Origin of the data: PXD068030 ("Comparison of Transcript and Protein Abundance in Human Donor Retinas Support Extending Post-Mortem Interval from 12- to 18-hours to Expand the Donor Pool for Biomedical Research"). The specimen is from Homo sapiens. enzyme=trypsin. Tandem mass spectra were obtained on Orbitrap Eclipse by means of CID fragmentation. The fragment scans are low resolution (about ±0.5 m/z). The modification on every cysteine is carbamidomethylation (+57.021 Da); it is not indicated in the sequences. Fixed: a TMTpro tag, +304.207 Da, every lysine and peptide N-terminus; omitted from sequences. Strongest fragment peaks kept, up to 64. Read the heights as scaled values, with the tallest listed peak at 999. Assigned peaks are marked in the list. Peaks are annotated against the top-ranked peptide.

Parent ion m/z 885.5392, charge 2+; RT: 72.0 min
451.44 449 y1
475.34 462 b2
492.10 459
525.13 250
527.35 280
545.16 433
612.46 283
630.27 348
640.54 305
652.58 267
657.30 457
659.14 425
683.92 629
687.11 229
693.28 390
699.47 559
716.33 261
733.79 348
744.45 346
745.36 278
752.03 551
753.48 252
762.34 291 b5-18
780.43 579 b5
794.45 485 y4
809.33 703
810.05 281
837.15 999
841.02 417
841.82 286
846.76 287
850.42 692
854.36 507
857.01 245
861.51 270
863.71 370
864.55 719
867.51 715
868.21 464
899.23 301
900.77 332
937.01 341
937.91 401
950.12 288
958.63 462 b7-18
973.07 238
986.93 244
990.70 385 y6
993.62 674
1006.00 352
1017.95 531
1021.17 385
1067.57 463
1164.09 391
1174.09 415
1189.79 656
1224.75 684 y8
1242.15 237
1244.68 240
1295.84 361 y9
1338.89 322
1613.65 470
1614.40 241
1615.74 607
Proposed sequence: AVAFSPVTELK (confidence 90%)
Elemental formula: C70[13C]14H138N14[15N]4O22
Precursor mass error: +3.1 ppm
Explained intensity: 16%
Backbone bonds with an ion: 5 of 10
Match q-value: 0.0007
Organism: Homo sapiens
Precursor neutral mass: 1769.064 Da